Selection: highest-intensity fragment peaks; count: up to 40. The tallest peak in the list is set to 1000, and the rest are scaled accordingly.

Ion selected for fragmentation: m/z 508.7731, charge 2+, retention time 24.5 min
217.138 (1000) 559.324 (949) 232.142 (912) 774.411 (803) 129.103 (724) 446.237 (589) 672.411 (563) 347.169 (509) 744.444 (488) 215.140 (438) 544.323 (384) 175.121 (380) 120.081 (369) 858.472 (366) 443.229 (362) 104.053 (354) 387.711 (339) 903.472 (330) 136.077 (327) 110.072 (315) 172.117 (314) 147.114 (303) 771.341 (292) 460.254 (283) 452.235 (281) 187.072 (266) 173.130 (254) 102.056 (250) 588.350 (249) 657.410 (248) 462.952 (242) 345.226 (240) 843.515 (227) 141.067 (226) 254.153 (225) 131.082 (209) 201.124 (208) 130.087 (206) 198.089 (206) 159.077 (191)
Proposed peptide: GTGEILVN[+0.9840]GR
ID confidence: confident, 99%
Modifications: deamidation on N8
Calculated mass: 1015.5298 Da
Explained intensity: 35%
Backbone bonds with an ion: 7 of 9
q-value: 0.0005
From protein: Small ribosomal subunit protein uS9m (MRPS9, P38120)
Location: 172-181
Protein's organism: Saccharomyces cerevisiae
Neutral mass: 1015.532 Da
Peak labels: imm E at 102.056, a2 at 131.082, b2-H2O at 141.067, b2 at 159.077, y1 at 175.121, b3-H2O at 198.089, y2 at 232.142, y3 at 347.169, y4 at 446.237, y5 at 559.324, y6 at 672.411, y8 at 858.472

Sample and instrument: Derived from Saccharomyces cerevisiae. Sample details: material: mitochondria; genotype: wild type; method: Orbitrap Exploris 480, DDA positive mode. Digestion: trypsin. Method used for fragmentation: HCD.